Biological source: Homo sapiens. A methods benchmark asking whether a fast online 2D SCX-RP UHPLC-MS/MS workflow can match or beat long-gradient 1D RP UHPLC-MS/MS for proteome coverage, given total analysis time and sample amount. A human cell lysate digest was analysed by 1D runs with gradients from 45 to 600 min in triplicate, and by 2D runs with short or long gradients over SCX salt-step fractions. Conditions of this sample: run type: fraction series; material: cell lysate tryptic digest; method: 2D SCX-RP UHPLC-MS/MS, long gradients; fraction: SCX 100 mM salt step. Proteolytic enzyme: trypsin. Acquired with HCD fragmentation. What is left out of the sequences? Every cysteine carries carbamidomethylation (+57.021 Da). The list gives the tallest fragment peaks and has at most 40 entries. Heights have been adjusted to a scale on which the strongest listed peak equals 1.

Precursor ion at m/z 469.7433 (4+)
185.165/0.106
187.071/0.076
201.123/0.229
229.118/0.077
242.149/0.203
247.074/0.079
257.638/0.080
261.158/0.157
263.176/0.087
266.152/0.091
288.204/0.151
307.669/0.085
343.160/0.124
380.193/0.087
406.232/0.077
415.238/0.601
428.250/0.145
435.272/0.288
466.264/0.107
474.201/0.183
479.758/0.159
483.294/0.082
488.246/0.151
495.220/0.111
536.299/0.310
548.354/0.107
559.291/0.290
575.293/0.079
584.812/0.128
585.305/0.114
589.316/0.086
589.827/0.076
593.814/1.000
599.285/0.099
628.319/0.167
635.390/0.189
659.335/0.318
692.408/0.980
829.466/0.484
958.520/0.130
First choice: LKGEMMDLQ[+0.9840]HGSLFLR (confidence 0.99)
Modifications: deamidation on Q9 | Molecular formula: C82H134N22O24S2 | Calculated monoisotopic mass: 1874.9383 Da | Explained intensity: 78% | Cleavages seen: 11 of 15 | From protein: L-lactate dehydrogenase A chain (LDHA, P00338) | Precursor neutral mass: 1874.944 Da | Order not shown by the fragments: L1-E4, L15-R16
What each peak is:
ion	m/z
int(GE)	187.07
int(SL)	201.12
int(DL)	229.12
int(MD)	247.07
int(LF)	261.16
y2	288.20
int(LQ[+0.9840]H)	380.19
y7-H2O^2	406.23
y7^2	415.24
b4	428.25
y3	435.27
y8^2	479.76
int(DLQ[+0.9840]H)	495.22
y9^2	536.30
y4	548.35
b5	559.29
y10-H2O^2	584.81
y10-NH3^2	585.31
y10^2	593.81
y5	635.39
y11^2	659.34
y6	692.41
y7	829.47
y8	958.52